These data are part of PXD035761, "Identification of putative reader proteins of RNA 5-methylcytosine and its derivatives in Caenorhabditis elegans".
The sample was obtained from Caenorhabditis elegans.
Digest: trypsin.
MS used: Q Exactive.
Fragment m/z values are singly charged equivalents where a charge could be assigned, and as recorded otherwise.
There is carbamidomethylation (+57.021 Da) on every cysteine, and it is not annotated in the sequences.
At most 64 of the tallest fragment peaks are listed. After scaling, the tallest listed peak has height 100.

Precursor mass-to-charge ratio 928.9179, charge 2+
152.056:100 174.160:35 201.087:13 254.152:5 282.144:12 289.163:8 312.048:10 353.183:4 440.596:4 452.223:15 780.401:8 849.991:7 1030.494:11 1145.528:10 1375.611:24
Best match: (-17.03)-QAVAETEDSYSQLYNR
P(correct): 0.99
Modified residues: cyclisation to pyroglutamate on the N-terminus; Formula: C79H117N21O31; Theoretical neutral mass: 1855.8224 Da; Matched intensity: 37%; Backbone bonds with an ion: 8 of 15; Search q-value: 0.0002; Protein match: Signal recognition particle subunit SRP72 (srpa-72, P91240); Location: 162-177; Stretches of unproven order: Q1-V3, T6-E7, S9-Y10, S11-L13, N15-R16
Assigned peaks: 254.152 is a3 | 282.144 is b3 | 289.163 is y2 | 353.183 is b4 | 452.223 is y3 | 780.401 is y6 | 1030.494 is y8 | 1145.528 is y9 | 1375.611 is y11